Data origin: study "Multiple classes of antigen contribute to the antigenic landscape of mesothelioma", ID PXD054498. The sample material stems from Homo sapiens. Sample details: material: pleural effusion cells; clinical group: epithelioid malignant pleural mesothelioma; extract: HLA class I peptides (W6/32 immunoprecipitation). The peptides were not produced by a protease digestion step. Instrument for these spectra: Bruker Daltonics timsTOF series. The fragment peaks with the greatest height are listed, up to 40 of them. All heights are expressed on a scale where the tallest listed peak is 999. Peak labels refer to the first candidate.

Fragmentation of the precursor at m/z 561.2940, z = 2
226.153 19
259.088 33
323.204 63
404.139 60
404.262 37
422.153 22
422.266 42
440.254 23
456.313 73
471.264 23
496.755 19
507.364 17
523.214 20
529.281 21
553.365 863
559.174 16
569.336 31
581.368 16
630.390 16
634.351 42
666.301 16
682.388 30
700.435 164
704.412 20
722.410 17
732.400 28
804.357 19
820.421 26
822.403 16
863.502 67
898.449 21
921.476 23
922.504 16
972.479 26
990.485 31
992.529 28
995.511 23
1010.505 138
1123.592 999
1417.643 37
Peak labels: 456.313 [y4] | 553.365 [y5 +P] | 700.435 [y6 +F] | 863.502 [y7 +Y] | 992.529 [y8 +E] | 259.088 [b2 +EE] | 422.153 [b3 +Y] | 990.485 [b8] | 404.139 [b3-H2O] | 972.479 [b8-H2O] | 226.153 [int(PK)] | 323.204 [int(PPK)] | 422.266 [int(PPKV)]
First choice: EEYFPPKVL
P(correct): 0.99
Elemental formula: C55H80N10O15
Theoretical neutral mass: 1120.5805 Da
Precursor error: -6.2 ppm
Backbone bonds with an ion: 6 of 8
Protein: C5a anaphylatoxin chemotactic receptor 1 (C5AR1, P21730)
Observed mass: 1120.573 Da